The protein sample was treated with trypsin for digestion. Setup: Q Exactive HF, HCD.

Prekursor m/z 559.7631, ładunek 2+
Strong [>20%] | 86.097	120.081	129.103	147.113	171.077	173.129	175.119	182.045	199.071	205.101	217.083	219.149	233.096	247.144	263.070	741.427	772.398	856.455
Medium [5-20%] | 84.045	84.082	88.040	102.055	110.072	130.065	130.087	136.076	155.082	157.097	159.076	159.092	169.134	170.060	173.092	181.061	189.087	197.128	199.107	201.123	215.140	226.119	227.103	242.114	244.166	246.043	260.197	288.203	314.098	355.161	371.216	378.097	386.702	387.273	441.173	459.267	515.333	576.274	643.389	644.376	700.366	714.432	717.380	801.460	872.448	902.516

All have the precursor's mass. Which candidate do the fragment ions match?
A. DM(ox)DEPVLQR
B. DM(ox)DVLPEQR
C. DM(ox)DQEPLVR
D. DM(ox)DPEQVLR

D; DM(ox)DPEQVLR. How many b and y ions match? 7 for A, 6 for B, 7 for C and 10 for D.

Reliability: secure
Explained peaks: {"84.045": "E-H2O immonium", "86.097": "L/I immonium", "88.040": "a1", "102.055": "E immonium", "175.119": "y1", "199.071": "b2-CH4SO", "263.070": "b2", "288.203": "y2", "314.098": "b3-CH4SO", "355.161": "PEQ internal", "371.216": "y6 2+", "378.097": "b3", "387.273": "y3", "515.333": "y4", "644.376": "y5", "741.427": "y6", "856.455": "y7"}
Probable second peptide in the scan: TDTSAALNIGR, 2+, precursor 559.80. Ions: b2 217.083, y4 459.267, y6 643.389, y7 714.432, y8 801.460